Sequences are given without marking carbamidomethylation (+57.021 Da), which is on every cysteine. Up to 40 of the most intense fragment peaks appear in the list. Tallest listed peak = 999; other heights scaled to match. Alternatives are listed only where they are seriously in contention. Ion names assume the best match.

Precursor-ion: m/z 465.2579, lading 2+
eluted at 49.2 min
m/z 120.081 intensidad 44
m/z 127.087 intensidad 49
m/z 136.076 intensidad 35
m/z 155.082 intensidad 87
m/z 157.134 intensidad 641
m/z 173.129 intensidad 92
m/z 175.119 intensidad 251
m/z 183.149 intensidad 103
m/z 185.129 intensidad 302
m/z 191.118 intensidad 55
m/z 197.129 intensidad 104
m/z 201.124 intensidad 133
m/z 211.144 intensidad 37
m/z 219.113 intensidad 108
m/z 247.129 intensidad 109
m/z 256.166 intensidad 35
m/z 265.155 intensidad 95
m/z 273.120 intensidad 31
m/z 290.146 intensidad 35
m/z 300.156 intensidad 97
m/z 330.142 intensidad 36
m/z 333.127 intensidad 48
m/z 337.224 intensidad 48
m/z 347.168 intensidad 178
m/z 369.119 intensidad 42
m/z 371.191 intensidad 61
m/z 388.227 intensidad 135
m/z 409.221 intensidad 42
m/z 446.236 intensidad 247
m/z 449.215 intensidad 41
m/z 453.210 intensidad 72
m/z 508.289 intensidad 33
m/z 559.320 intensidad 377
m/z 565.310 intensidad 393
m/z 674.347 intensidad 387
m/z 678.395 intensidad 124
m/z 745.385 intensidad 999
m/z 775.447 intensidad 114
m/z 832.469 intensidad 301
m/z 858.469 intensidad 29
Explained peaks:
| m/z | ion |
|---|---|
| 745.385 | y7+ |
| 157.134 | a2+ |
| 674.347 | y6+ |
| 559.320 | y5+ |
| 185.129 | b2+ |
| 175.119 | y1+ |
| 446.236 | y4+ |
| 347.168 | y3+ |
| 300.156 | int. LAD |
| 371.191 | b4+ |
| 330.142 | y3-NH3+ |
| 290.146 | y2+ |
| 256.166 | b3+ |
| 273.120 | y2-NH3+ |
| 858.469 | y8+ |
Match: ALADLVGDR - 0.99
Modifications: none | Chemical formula: C39H68N12O14 | Monoisotopic mass: 928.4978 Da | Matched intensity: 60% | Bonds covered: 8 of 8 | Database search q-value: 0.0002 | Measured neutral mass: 928.501 Da | Residues the ladder does not order: none

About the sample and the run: The sample analysed here came from Moorella thermoacetica ATCC 39073. Sample details: strain: ATCC 39073. Enzyme used for proteolysis: trypsin. Measured on Orbitrap Fusion Lumos (HCD).